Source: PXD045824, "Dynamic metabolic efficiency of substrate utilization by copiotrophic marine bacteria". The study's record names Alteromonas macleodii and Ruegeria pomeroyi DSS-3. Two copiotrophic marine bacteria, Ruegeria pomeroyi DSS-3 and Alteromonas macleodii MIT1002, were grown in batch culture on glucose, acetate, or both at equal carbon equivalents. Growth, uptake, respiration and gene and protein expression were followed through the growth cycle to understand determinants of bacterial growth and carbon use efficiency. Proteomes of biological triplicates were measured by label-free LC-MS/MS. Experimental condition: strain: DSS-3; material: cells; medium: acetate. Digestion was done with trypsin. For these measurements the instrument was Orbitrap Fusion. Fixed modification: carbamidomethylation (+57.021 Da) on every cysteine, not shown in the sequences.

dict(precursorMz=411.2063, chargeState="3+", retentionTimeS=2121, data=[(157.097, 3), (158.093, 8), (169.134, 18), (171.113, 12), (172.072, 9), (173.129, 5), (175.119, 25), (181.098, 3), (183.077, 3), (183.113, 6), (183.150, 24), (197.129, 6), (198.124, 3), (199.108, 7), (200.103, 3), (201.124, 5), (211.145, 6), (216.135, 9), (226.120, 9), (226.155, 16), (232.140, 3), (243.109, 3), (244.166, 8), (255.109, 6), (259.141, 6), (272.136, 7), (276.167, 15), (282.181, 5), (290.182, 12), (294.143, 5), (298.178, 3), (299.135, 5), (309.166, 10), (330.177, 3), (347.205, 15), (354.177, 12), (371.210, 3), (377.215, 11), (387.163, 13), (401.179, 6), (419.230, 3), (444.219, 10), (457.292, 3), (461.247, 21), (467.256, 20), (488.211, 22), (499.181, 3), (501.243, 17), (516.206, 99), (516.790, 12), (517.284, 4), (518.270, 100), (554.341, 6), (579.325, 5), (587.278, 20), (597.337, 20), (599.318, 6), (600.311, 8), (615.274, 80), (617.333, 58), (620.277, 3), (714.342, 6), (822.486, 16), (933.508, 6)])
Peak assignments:
157.097: int. VG
158.093: y1-NH3
172.072: int. GN
175.119: y1
243.109: int. GNA
255.109: b2-NH3
259.141: y2-NH3
272.136: b2
276.167: y2
299.135: b5-H2O²⁺
330.177: y3-NH3
347.205: y3
387.163: b3
401.179: int. RDE
444.219: y4-NH3
461.247: y4
488.211: a4
499.181: b4-NH3
501.243: y5-NH3
516.206: b4
518.270: y5
587.278: a5
600.311: y6-NH3
615.274: b5
617.333: y6
714.342: b6
Top hit: DRDEVVGNATR (very high)
Modified residues: none
Formula: C48H82N18O20
Theoretical neutral mass: 1230.5953 Da
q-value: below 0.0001
From protein: Protein RecA (recA, Q5LRU0)
Location: 237-247
Organism: Ruegeria pomeroyi
Measured neutral mass: 1230.597 Da
Order not fixed by the main ion series: D1-R2